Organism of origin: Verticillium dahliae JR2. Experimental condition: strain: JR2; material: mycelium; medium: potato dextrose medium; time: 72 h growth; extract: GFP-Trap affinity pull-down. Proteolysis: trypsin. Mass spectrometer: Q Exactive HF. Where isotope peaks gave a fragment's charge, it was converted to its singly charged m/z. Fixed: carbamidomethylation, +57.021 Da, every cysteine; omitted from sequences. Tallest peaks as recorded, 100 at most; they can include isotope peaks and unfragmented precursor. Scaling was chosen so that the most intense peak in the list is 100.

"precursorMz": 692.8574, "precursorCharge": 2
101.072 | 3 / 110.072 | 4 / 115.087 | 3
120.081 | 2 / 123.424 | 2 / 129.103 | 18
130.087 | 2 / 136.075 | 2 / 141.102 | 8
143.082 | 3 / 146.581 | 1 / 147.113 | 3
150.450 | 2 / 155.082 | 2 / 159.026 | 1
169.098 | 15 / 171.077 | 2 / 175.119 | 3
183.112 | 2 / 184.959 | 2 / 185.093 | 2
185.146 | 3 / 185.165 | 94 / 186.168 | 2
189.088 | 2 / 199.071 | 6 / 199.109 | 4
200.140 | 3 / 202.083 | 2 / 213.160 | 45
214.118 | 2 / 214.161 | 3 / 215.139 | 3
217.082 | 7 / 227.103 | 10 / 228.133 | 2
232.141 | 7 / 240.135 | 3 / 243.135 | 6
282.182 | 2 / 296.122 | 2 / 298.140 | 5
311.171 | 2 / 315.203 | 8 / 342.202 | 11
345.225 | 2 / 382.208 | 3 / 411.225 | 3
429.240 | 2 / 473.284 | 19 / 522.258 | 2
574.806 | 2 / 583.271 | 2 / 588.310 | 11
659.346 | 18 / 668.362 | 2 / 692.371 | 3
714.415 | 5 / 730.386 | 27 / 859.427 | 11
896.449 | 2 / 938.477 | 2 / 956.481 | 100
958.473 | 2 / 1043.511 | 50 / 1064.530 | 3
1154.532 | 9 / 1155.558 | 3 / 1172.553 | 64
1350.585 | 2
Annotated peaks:
175.119 y1
232.141 y2
345.225 y3
473.284 y4
588.310 y5
659.346 y6
730.386 y7
859.427 y8
956.481 y9
1043.511 y10
522.258 y10++
1172.553 y11
213.160 b2
342.202 b3
938.477 y9-H2O
411.225 b4-H2O
185.165 a2
115.087 int(AA-CO)
143.082 int(AA)
185.093 int(SP)
189.088 int(ES-CO)
199.071 int(ES-H2O)
199.109 int(PE-CO)
215.139 int(IE-CO)
217.082 int(ES)
227.103 int(PE)
243.135 int(IE)
298.140 int(PEA)
101.072 immonium Q
186.168 a2 M+1
214.161 b2 M+1
Peptide: VIESPEAADQLGR [0.99]
Mods: none
Formula: C58H97N17O22
Mass error: +0.6 ppm
Bond coverage: 11 of 12
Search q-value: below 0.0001
Protein match: Porphobilinogen deaminase (BJF96_g6748, A0A2J8BZ59)
Residues: 305-317
Residues whose order the peaks leave open: V1-I2